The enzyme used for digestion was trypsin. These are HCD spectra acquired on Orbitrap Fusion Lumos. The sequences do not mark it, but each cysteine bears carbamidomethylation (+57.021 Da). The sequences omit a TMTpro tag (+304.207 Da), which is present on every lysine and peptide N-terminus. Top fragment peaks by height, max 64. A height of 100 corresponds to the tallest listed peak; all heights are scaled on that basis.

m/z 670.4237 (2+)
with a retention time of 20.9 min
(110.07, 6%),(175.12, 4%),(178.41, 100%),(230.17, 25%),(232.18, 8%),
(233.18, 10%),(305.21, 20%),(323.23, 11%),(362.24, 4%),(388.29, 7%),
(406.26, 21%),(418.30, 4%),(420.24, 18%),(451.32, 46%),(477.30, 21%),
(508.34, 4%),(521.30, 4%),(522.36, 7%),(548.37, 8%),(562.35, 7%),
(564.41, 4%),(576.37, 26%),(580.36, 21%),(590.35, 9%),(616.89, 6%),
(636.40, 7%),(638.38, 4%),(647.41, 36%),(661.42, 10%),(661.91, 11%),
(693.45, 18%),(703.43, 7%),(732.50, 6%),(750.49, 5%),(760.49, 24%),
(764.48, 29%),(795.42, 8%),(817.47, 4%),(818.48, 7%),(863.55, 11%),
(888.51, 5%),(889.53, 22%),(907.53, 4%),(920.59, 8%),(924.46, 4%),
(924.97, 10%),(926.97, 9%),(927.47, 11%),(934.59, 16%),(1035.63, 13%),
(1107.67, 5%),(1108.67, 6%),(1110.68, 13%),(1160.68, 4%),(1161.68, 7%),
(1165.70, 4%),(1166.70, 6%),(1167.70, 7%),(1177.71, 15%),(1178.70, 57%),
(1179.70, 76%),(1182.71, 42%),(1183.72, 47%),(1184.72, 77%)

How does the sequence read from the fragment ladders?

For the precursor at m/z 670.4237 in charge state 2+, the neutral mass is 1338.833 Da.

y series, read from the C-terminus, beginning at water plus a proton (19.018):
y1 451.32: +432.30 = K(+304.21)
y2 580.36: +129.04 = E
y3 693.45: +113.09 = L/I
y4 764.48: +71.03 = A
y5 863.55: +99.07 = V
y6 934.59: +71.04 = A
From the last y ion up to MH+: 405.25 = T with the terminal +304.21

b-ion ladder, read starting at the N-terminus, from a single proton (1.007):
b1 406.26: +405.25 = T with the terminal +304.21
b2 477.30: +71.04 = A
b3 576.37: +99.07 = V
b4 647.41: +71.04 = A
b5 760.49: +113.08 = L/I
b6 889.53: +129.04 = E
The gap from the last b ion to the whole peptide (MH+, less water) is 432.30, which corresponds to K(+304.21)

We match the spectrum to TAVAIEK, calculated mass 1338.837 Da. Telling L from I takes more than these masses.

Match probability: 99%
Fragment matches: 451.32 = y1, 647.41 = b4, 764.48 = y4, 576.37 = b3, 760.49 = b5, 889.53 = b6, 580.36 = y2, 406.26 = b1, 477.30 = b2, 305.21 = intact tag, 693.45 = y3, 934.59 = y6, 863.55 = y5, 661.42 = prec-H2O²⁺, 548.37 = a3, 562.35 = y2-H2O, 732.50 = a5